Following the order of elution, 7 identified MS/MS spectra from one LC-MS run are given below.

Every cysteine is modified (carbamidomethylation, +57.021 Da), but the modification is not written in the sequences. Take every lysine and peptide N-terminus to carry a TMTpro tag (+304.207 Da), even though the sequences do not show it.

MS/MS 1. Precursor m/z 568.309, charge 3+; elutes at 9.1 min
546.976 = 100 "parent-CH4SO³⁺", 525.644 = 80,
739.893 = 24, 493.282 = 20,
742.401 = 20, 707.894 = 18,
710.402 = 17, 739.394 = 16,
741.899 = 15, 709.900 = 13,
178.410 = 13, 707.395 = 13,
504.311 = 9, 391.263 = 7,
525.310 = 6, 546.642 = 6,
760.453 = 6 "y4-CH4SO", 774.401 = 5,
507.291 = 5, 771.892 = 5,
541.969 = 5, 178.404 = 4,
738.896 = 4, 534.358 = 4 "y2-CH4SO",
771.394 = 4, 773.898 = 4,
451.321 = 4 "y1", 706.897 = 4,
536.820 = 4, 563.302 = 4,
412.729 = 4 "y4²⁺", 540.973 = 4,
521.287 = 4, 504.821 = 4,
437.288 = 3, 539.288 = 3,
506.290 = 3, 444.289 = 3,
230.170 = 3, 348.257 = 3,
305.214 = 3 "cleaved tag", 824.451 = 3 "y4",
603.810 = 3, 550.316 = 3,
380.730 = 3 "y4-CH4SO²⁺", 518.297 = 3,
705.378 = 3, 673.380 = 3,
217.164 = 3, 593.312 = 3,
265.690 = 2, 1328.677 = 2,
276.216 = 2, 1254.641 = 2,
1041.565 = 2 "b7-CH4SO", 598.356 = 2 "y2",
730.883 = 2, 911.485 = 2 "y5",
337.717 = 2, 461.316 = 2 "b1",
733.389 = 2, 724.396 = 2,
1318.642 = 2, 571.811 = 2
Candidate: RPM(ox)SSPEM(ox)K
P(correct): 0.90
Share of listed intensity explained: 26%
Bonds covered: 5 of 8

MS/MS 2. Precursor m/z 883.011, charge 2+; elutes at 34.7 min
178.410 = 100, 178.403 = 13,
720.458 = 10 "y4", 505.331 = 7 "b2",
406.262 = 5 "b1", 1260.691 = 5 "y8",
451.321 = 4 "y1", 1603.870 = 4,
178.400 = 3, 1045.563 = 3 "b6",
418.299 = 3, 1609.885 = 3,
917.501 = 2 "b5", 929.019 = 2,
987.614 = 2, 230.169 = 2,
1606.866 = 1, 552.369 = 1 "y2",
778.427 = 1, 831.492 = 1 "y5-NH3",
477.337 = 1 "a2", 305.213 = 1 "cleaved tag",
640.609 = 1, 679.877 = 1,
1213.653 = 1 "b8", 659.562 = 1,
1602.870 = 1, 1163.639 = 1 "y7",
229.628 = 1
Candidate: TVPWEQPATK
P(correct): 0.99
Share of listed intensity explained: 24%
Bonds covered: 7 of 9

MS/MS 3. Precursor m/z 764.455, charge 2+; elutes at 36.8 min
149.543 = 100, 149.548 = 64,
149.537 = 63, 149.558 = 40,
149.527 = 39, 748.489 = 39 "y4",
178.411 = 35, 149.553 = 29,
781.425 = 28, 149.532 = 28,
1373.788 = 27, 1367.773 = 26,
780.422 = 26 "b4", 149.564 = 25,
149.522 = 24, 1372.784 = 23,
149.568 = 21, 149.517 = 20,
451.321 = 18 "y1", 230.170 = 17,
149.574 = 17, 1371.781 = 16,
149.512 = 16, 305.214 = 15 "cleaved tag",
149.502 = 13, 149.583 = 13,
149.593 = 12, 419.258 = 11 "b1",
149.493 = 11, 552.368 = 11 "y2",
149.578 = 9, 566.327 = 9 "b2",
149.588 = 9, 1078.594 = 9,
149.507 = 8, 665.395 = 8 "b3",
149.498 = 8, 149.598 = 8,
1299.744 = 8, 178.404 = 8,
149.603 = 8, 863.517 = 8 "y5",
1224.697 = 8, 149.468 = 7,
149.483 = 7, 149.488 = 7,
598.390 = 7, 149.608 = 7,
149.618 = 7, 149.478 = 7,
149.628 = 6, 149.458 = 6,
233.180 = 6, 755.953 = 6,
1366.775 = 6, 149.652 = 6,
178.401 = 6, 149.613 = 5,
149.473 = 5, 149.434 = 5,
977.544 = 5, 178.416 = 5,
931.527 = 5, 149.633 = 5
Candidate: NFVDPVTK
P(correct): 0.90
Share of listed intensity explained: 14%
Bonds covered: 6 of 7

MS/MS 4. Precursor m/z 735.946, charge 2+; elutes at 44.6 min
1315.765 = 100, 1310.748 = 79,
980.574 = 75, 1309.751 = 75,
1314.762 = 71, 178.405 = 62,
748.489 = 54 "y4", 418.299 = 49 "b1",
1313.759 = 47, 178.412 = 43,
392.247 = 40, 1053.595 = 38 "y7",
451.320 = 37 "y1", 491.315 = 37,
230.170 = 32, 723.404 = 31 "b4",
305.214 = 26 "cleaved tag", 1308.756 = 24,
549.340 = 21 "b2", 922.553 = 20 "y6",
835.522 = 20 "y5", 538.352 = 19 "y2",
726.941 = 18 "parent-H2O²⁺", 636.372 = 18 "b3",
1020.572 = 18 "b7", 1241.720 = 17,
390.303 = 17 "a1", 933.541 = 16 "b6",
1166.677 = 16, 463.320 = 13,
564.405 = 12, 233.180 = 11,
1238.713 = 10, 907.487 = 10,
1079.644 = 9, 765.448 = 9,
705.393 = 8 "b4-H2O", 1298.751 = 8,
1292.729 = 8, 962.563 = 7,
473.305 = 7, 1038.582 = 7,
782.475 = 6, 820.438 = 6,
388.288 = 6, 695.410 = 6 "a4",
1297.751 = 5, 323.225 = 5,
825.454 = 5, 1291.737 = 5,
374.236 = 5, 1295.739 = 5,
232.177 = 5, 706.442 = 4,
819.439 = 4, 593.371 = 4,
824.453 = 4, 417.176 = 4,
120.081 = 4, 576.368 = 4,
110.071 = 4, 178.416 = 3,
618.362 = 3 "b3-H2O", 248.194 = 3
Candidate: IMSSPLSK
P(correct): 0.99
Share of listed intensity explained: 31%
Bonds covered: 6 of 7

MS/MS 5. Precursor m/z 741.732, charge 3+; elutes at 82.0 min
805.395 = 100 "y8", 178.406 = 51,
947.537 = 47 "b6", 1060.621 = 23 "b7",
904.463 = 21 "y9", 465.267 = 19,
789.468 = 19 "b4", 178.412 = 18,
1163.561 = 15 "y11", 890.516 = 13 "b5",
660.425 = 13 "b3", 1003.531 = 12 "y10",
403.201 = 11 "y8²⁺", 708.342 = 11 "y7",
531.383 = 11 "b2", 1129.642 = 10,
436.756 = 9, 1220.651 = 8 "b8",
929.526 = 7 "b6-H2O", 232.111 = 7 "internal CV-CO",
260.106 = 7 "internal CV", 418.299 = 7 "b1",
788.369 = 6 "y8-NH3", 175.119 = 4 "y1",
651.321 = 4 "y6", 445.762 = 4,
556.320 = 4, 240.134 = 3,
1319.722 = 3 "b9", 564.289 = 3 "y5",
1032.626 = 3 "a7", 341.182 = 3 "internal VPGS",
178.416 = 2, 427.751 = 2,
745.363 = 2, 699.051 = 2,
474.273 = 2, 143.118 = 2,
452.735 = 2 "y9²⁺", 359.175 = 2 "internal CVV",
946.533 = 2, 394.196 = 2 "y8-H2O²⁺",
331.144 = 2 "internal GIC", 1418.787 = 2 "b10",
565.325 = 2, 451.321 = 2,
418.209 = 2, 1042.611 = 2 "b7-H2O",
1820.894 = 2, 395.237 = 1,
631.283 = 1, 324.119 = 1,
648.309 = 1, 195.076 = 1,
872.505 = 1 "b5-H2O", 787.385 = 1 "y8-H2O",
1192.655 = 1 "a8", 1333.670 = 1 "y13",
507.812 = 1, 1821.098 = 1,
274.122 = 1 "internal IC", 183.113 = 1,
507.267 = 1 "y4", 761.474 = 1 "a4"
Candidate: LLEETGICVVPGSGFGQR
P(correct): 0.99
Share of listed intensity explained: 72%
Bonds covered: 15 of 17

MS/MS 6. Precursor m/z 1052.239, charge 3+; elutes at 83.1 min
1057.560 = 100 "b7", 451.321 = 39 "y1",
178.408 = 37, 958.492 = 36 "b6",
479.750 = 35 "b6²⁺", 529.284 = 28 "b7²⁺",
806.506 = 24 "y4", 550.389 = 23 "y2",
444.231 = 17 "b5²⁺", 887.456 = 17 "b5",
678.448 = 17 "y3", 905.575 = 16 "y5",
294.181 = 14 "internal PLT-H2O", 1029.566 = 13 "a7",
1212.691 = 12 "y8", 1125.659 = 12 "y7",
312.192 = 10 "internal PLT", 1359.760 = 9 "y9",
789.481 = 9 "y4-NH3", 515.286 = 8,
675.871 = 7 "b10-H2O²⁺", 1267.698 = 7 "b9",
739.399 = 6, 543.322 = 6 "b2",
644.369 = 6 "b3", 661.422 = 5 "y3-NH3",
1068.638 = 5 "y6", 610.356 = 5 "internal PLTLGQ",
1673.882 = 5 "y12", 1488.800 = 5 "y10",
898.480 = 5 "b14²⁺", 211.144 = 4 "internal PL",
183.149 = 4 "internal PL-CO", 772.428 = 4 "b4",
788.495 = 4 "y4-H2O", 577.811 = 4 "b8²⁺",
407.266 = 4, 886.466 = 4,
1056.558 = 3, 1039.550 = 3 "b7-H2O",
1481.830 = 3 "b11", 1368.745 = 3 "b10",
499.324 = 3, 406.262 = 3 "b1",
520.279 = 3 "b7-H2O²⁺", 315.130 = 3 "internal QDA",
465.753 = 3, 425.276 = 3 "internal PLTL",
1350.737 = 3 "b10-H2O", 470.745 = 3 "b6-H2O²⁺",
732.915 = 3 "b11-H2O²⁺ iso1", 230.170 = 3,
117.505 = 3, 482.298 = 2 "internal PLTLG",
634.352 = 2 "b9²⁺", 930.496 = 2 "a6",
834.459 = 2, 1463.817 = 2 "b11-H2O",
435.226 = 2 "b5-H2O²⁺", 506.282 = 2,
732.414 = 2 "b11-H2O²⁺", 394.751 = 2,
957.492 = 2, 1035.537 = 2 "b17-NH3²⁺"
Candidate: THTQDAVPLTLGQEFSGYVQQVK
P(correct): 0.99
Share of listed intensity explained: 87%
Bonds covered: 21 of 22

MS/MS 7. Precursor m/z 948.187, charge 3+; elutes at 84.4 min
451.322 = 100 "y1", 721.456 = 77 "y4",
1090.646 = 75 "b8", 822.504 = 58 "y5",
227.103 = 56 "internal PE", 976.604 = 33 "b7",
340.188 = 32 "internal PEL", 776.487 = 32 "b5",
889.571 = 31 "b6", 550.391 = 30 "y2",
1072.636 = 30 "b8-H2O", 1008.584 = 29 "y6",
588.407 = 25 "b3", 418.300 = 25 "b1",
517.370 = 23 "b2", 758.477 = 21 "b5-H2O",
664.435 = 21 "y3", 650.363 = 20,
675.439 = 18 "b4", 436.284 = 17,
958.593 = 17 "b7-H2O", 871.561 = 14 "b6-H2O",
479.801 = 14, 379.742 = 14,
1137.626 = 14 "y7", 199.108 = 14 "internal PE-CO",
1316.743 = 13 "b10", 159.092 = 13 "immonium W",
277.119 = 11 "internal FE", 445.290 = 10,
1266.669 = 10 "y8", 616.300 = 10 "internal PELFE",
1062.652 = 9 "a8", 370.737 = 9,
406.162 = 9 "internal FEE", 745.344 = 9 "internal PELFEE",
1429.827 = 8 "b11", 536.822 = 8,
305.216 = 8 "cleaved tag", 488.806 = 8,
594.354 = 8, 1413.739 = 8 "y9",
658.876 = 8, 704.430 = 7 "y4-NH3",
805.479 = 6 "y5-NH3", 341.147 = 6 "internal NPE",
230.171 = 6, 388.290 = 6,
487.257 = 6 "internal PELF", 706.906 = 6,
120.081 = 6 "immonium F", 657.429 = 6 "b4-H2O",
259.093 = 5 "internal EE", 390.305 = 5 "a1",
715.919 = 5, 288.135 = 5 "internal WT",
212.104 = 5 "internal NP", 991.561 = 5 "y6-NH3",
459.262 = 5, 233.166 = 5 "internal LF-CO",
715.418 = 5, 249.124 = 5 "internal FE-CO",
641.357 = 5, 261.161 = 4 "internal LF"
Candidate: IVASTLSNPELFEEWTGNVK
P(correct): 0.99
Share of listed intensity explained: 86%
Bonds covered: 18 of 19

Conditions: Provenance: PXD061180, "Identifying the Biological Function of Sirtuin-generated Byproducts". In terms of species, the sample is from Homo sapiens. Recorded for this sample: strain: HCT116; material: cell lysate; extract: soluble fraction after 48-58 °C heat gradient; multiplexed treatments: water control, O-acetyl-ADP-ribose, ADP-ribose, nicotinamide, NAD, AMP (1 mM each). Proteins were proteolysed with trypsin. Fragmentation by HCD; spectra measured on Orbitrap Fusion Lumos.